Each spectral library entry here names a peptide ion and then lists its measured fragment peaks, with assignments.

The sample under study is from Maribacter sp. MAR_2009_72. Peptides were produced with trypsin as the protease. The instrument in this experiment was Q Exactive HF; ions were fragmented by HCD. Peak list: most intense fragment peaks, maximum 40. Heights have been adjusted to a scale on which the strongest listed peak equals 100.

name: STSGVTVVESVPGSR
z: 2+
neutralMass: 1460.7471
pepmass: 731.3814
Mz: [101.07, 129.10, 147.11, 159.09, 175.12, 189.09, 218.15, 270.18, 272.18, 315.13, 327.17, 333.14, 349.19, 383.26, 396.19, 399.20, 400.27, 404.22, 414.20, 416.23, 432.21, 462.27, 486.31, 497.23, 514.31, 515.24, 585.34, 596.30, 602.33, 614.31, 636.80, 660.32, 830.43, 929.50, 1030.55, 1033.47, 1106.54, 1161.54, 1186.64, 1273.66]
RelativeIntensity: [11, 21, 9, 10, 14, 13, 11, 42, 15, 18, 11, 12, 25, 28, 10, 11, 16, 15, 10, 57, 10, 19, 10, 11, 13, 9, 12, 10, 29, 12, 14, 28, 99, 46, 100, 13, 11, 14, 9, 9]
label: [null, null, null, null, "y1", "b2", null, null, null, "b4-H2O", null, "b4", null, null, null, "y4-NH3", null, "a5", "b5-H2O", "y4", "b5", null, null, null, null, null, null, null, "y6", "b7-H2O", null, null, "y8", "y9", "y10", null, null, null, "y12", null]
P(correct): 0.99

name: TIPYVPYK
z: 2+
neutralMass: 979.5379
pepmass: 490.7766
Mz: [70.07, 72.08, 84.08, 86.10, 101.07, 110.07, 120.08, 129.10, 130.09, 131.08, 136.08, 143.08, 143.12, 147.11, 159.08, 175.12, 183.11, 187.14, 191.08, 201.12, 211.11, 215.14, 233.13, 261.12, 294.18, 304.09, 321.17, 321.67, 360.19, 383.71, 393.25, 407.23, 487.29, 504.28, 506.30, 593.36, 650.36, 680.40, 751.43, 766.41]
RelativeIntensity: [36, 21, 16, 75, 11, 33, 13, 23, 12, 11, 12, 13, 16, 32, 8, 12, 48, 100, 9, 51, 11, 12, 20, 25, 27, 11, 15, 21, 13, 27, 15, 55, 10, 15, 11, 12, 11, 18, 18, 11]
label: ["immonium P", "immonium V", "immonium K-NH3", "immonium L/I", null, null, null, "y1-H2O", "y1-NH3", null, "immonium Y", null, null, "y1", null, null, null, "a2", null, null, null, "b2", "internal PY-CO", "internal PY", "b3-H2O", null, null, null, "internal PYV", "y6^2", null, "y3", null, null, "y4", null, null, null, null, "y6"]
P(correct): 0.99

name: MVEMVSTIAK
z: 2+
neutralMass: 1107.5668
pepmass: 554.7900
Mz: [84.08, 86.10, 104.05, 120.08, 129.10, 130.09, 147.11, 158.10, 173.13, 199.18, 201.12, 203.12, 213.38, 215.14, 218.15, 227.17, 229.12, 231.12, 294.18, 310.21, 328.22, 331.23, 342.15, 360.16, 388.14, 409.21, 432.28, 512.22, 519.31, 530.23, 580.27, 588.26, 618.38, 681.32, 749.42, 780.38, 860.45, 878.47, 881.43, 977.53]
RelativeIntensity: [3, 100, 28, 3, 7, 4, 6, 29, 13, 74, 9, 98, 3, 4, 8, 24, 5, 28, 10, 8, 6, 5, 4, 12, 11, 4, 4, 3, 13, 3, 10, 3, 13, 25, 14, 8, 6, 29, 34, 7]
label: ["immonium K-NH3", "immonium L/I", "immonium M", null, "y1-H2O", "y1-NH3", "y1", null, null, null, "y2-NH3", "a2", null, "internal TI", "y2", null, "internal VE", "b2", null, null, null, "y3", "b3-H2O", "b3", null, null, "y4", null, "y5", null, null, null, "y6", null, "y7", null, "y8-H2O", "y8", null, "y9"]
P(correct): 0.99

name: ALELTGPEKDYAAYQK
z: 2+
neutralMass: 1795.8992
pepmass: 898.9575
Mz: [129.10, 130.09, 136.08, 147.11, 157.13, 169.13, 185.13, 213.37, 245.13, 257.16, 258.14, 275.17, 314.17, 438.24, 509.27, 562.28, 635.30, 663.33, 685.83, 742.37, 743.37, 778.36, 807.39, 832.38, 877.43, 889.42, 889.92, 890.44, 964.45, 995.44, 1065.50, 1164.57, 1212.58, 1269.61, 1288.63, 1293.63, 1359.67, 1370.66, 1468.82, 1523.74]
RelativeIntensity: [83, 24, 43, 40, 48, 22, 74, 21, 25, 28, 52, 37, 83, 44, 21, 21, 31, 25, 30, 36, 38, 37, 26, 29, 23, 21, 45, 31, 46, 27, 100, 35, 52, 87, 23, 44, 38, 67, 27, 23]
label: ["y1-H2O", "y1-NH3", "immonium Y", "y1", "a2", null, "b2", null, null, "y2-H2O", "y2-NH3", "y2", "b3", "y3", "y4", null, "y11^2", null, "y12^2", "y13^2", "y6", null, null, null, null, null, null, "parent-NH3^2", null, null, null, null, "y10", "y11", "b12", null, "b13", "y12", null, null]
P(correct): 0.99

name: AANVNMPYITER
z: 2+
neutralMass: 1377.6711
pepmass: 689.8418
Mz: [115.09, 129.10, 130.07, 136.08, 143.08, 159.09, 170.06, 175.12, 186.09, 186.12, 187.07, 214.10, 214.12, 244.17, 257.12, 258.10, 311.17, 328.16, 328.20, 345.17, 356.19, 373.16, 405.21, 407.23, 408.18, 446.20, 453.21, 601.27, 653.82, 654.33, 681.36, 778.41, 847.40, 861.45, 909.45, 961.52, 1006.47, 1023.49, 1122.56, 1307.64]
RelativeIntensity: [9, 6, 20, 12, 15, 29, 7, 14, 6, 18, 6, 30, 12, 20, 49, 6, 7, 6, 16, 12, 9, 5, 12, 6, 6, 7, 9, 7, 12, 25, 7, 100, 6, 16, 33, 6, 8, 73, 13, 7]
label: ["a2", null, null, "immonium Y", "b2", null, null, "y1", "internal AN", "internal NV-CO", null, null, "internal NV", null, "b3", null, null, null, "a4", null, "b4", null, "y3", null, null, null, "b5-NH3", "b6", null, "y11^2", "y5", "y6", null, null, "y7", null, "y8-NH3", "y8", "y9", "y11"]
P(correct): 0.99